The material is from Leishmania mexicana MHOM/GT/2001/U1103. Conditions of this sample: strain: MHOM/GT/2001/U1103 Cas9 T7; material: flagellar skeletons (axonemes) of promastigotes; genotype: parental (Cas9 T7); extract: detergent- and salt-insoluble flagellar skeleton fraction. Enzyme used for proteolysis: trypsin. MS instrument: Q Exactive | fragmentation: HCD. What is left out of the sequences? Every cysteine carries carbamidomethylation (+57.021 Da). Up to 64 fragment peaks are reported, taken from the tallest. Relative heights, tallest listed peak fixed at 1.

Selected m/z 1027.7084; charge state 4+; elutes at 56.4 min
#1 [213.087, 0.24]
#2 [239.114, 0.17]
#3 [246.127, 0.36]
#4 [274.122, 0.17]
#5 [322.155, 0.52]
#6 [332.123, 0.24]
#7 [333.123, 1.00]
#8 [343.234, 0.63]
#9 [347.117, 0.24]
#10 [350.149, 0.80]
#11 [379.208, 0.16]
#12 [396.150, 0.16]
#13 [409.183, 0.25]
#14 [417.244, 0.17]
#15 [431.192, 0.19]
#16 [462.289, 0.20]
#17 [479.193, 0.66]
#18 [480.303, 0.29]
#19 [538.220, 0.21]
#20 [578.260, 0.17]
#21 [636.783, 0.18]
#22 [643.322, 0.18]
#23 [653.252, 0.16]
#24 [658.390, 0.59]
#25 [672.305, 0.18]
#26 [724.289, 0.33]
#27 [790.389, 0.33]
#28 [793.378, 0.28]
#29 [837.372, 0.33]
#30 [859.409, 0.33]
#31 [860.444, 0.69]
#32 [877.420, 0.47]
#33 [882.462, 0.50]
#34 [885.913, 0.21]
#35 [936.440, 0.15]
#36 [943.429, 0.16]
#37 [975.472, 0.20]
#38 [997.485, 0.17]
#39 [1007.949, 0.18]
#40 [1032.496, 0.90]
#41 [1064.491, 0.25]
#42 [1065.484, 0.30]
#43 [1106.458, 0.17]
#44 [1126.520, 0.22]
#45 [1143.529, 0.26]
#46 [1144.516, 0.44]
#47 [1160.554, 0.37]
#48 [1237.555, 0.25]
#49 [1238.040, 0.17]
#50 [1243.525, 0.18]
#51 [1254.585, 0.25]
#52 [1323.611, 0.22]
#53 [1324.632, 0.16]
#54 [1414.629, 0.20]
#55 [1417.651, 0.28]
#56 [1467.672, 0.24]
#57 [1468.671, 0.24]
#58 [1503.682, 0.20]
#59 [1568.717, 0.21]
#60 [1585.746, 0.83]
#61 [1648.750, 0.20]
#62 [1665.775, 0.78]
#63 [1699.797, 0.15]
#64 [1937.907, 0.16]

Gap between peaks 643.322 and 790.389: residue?
That is a gap of 147.067, so it matches phenylalanine (F) (residue mass 147.068).

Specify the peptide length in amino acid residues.
A total of 36 residues.

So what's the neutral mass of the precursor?
The calculation (m/z − 1.00728) × 4 returns 4106.804 Da.

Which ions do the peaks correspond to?
343.23 y3 +PVK, 882.46 y7, 997.49 y8 +D, 1126.52 y9 +E, 1254.59 y10 +Q, 1417.65 y11 +Y, 1585.75 y13 +PA, 793.38 y13 2+, 1699.80 y14 +N, 885.91 y15 2+ +A, 943.43 y16 2+ +D, 1007.95 y17 2+ +E, 672.31 y17 3+, 1064.49 y18 2+ +I, 1144.52 y19 2+ +C, 1237.56 y20 2+ +W, 379.21 b3 +LQH, 643.32 b5 +TY, 790.39 b6 +F, 877.42 b7 +S, 1503.68 b15, 1568.72 y13-NH3, 859.41 b7-H2O, 636.78 b12-H2O 2+, 1414.63 b14-H2O, 274.12 int. AAM

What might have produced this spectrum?
LQHTYFSPDGGSAAAMWCIEDANPAYQEDMRDHPVK (99%)

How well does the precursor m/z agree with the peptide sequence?
The m/z calculates to 1027.7069, so the error is +1.4 ppm.

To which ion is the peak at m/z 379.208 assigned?
The ion at m/z 379.208 is b3, corresponding to the first 3 residues (LQH), charge 1+.